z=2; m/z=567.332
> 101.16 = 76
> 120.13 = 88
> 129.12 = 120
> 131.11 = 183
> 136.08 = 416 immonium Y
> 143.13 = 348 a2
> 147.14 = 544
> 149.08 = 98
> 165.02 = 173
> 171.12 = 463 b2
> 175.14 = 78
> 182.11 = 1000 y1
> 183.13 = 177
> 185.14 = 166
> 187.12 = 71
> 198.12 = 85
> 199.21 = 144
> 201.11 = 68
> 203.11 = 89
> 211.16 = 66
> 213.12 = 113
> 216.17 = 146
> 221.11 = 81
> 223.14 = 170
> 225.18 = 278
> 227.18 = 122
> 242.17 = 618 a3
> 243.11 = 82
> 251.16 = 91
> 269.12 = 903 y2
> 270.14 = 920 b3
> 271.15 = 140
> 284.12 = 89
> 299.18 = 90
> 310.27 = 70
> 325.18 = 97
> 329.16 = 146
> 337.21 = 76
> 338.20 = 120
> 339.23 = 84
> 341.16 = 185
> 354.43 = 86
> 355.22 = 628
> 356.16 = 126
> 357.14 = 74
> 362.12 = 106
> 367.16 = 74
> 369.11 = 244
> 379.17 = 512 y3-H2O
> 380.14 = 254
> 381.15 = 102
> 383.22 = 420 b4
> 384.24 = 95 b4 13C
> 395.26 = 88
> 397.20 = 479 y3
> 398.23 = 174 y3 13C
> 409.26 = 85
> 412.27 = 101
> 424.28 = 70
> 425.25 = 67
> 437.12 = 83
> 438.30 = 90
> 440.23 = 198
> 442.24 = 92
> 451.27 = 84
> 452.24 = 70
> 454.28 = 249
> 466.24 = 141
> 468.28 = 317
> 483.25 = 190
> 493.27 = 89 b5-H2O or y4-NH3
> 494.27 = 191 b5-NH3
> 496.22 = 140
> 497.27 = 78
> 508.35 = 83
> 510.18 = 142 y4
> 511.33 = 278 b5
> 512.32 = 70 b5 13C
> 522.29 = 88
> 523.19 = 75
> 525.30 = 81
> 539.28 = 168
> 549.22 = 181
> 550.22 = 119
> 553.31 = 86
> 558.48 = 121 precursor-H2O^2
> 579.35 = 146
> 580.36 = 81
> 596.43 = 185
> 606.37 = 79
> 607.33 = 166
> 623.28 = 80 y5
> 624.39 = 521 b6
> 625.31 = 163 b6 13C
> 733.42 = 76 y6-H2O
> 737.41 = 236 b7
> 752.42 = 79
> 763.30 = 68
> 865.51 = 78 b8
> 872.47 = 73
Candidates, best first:
- GLVLQLIQSY (confidence 99%)
Modifications: none | Calculated mass: 1132.6492 Da | Backbone bonds with an ion: 8 of 9 | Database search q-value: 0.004 | Peptide ends: one end was not made by the enzyme

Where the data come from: The protein sample was treated with trypsin for digestion. Fragmentation mode: HCD. Fragment tolerance: 0.5 m/z.